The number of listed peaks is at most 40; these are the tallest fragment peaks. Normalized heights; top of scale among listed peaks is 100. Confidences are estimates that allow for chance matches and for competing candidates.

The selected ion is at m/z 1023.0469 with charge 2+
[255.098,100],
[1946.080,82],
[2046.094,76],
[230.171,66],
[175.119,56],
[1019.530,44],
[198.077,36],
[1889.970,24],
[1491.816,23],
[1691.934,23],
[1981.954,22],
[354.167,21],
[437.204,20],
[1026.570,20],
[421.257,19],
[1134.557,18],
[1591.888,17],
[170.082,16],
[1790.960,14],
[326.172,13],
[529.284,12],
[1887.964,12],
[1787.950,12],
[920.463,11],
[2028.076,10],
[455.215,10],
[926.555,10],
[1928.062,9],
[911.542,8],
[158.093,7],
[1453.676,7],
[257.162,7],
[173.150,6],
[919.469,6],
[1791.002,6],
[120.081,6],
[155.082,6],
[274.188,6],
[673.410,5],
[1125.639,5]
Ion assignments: 175.119 y1; 274.188 y2; 421.257 y3; 920.463 y7; 1019.530 y8; 1134.557 y9; 911.542 b6; 1026.570 b7; 1125.639 b8; 158.093 y1-NH3; 257.162 y2-NH3; 120.081 imm. F; 230.171 tag ion
Best match: (+229.16)-PGVTVK(+100.02)DVNQQEFVR
P(correct): 0.35
Close rivals: none of these, probability 0.65
Measured neutral mass: 2044.079 Da

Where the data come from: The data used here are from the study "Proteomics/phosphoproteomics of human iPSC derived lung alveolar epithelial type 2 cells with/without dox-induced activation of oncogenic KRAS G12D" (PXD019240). Species of origin: Homo sapiens. Conditions of this sample: strain: iPSC line with NKX2-1 GFP and SFTPC tdTomato reporters; material: iPSC-derived alveolar epithelial type 2 cells; genotype: doxycycline-inducible KRAS G12D in AAVS1; extract: whole proteome; tmt mix: doxycycline vs vehicle. Protein digestion was performed with trypsin. The instrument was Q Exactive HF-X. Charge deconvolution was applied to those fragments whose charge was readable.